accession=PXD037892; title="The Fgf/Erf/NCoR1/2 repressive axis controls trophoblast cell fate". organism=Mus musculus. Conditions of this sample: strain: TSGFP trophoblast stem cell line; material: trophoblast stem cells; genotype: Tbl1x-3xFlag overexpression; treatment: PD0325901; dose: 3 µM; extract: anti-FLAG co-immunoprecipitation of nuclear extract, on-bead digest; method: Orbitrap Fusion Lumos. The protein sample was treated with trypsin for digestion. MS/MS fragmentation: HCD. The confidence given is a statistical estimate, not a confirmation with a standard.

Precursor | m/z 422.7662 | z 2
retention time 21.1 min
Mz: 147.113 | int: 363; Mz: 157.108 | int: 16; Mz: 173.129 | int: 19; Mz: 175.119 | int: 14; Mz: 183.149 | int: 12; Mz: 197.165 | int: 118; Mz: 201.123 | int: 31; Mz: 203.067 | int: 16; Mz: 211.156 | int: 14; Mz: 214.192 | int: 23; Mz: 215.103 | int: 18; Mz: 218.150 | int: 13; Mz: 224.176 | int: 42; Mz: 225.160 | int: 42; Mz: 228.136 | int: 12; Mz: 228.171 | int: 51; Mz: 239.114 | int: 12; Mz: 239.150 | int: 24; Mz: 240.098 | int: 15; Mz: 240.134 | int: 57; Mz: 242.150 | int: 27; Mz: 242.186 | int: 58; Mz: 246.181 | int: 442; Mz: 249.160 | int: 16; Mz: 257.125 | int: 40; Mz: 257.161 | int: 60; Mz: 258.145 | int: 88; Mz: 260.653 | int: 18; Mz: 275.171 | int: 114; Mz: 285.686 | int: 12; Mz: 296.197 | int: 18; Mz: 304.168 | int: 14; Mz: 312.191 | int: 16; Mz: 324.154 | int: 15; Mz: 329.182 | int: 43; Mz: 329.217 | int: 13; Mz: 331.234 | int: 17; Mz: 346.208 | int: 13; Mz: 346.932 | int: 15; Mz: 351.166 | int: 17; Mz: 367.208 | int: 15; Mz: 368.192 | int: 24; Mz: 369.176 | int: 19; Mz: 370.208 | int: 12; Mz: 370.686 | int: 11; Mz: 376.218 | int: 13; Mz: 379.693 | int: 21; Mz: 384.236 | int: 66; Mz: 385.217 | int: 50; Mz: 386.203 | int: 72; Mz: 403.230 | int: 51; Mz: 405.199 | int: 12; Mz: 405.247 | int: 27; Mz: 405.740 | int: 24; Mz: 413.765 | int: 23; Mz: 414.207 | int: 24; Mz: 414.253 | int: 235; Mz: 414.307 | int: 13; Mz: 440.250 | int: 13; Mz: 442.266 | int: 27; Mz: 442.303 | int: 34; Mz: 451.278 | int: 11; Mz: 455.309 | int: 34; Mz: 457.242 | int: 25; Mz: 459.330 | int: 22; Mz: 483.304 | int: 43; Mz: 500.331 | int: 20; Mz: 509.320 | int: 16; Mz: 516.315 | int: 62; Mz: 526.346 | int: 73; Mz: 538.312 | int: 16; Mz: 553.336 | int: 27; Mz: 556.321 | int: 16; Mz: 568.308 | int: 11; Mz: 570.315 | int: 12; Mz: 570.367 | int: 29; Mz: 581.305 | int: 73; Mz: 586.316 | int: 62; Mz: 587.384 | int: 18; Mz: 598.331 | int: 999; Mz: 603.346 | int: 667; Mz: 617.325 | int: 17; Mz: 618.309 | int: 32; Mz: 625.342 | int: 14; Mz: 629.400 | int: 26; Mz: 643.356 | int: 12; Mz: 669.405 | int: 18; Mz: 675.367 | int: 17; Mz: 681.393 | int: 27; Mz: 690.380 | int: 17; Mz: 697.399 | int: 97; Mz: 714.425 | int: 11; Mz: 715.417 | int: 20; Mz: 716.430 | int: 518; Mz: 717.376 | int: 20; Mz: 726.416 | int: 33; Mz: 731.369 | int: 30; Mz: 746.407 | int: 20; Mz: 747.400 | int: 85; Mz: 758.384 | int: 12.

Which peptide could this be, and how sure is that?
#1 KLSLQQK (prob. 99%)

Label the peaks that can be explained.
y1+ (147.113) | int LS-CO (173.129) | int LS (201.123) | a2+ (214.192) | b2-H2O+ (224.176) | b2-NH3+ (225.160) | int LQ (242.150) | b2+ (242.186) | int QQ (257.125) | y2-H2O+ (257.161) | y2-NH3+ (258.145) | y2+ (275.171) | b5++ (285.686) | b3-NH3+ (312.191) | int SLQ (329.182) | b3+ (329.217) | int LQQ (370.208) | y3-H2O+ (385.217) | y3-NH3+ (386.203) | y3+ (403.230) | prec-H2O++ (413.765) | prec-NH3++ (414.253) | a4+ (414.307) | int LSLQ (442.266) | b4+ (442.303) | int SLQQ (457.242) | y4+ (516.315) | b5-NH3+ (553.336) | b5+ (570.367) | y5-NH3+ (586.316) | y5+ (603.346) | b6-NH3+ (681.393) | y6+ (716.430)
Probable second peptide in the scan: RVQVDVK [z=2] - y2+ (246.181) | b3+ (384.236) | b4+ (483.304) | b5+ (598.331) | b6+ (697.399)